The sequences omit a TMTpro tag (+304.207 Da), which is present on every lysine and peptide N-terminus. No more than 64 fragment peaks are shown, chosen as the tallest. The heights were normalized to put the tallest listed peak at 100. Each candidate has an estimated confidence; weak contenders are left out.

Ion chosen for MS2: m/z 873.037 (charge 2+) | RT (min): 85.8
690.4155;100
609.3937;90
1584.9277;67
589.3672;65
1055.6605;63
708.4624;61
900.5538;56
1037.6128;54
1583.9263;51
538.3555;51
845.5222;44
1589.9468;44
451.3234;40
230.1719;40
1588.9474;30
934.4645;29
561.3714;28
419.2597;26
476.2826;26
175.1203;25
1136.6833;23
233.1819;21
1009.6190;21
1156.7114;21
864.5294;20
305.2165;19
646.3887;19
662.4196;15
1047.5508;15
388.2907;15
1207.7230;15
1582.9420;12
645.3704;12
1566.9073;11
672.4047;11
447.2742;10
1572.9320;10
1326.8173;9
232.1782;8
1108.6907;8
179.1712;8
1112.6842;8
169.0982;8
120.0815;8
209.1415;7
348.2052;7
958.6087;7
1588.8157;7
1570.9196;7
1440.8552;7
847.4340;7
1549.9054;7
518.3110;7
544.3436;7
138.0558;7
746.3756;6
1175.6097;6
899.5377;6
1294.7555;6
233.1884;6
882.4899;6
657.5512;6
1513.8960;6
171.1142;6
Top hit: NGITPLHVASK
ID confidence: near certain, 99%
Molecular formula: C66[13C]14H135N17[15N]4O21
Calculated monoisotopic mass: 1744.0492 Da
Explained intensity: 63%
Cleavages seen: 10 of 10
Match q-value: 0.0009
Protein's organism: Mus musculus
Order not fixed by the main ion series: none
Peak labels:
- y1, 451.3234
- y2, 538.3555
- y3, 609.3937
- y4, 708.4624
- y5, 845.5222
- y6, 958.6087
- y7, 1055.6605
- y8, 1156.7114
- y10, 1326.8173
- b1, 419.2597
- b2, 476.2826
- b3, 589.3672
- b4, 690.4155
- b6, 900.5538
- b7, 1037.6128
- b8, 1136.6833
- b9, 1207.7230
- b10, 1294.7555
- b4-H2O, 672.4047
- a3, 561.3714
- a4, 662.4196
- a7, 1009.6190
- a8, 1108.6907
- precursor-NH3²⁺, 864.5294
- GI internal, 171.1142
- PLH internal, 348.2052
- PLHV internal, 447.2742
- PLHVA internal, 518.3110
- intact tag, 305.2165

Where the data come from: The sample material stems from Mus musculus. Sample details: run type: fraction series; material: hippocampus; fraction: 12. The enzyme used for digestion was trypsin. The peptide ions were fragmented by HCD; the mass spectrometer was Orbitrap Exploris 480.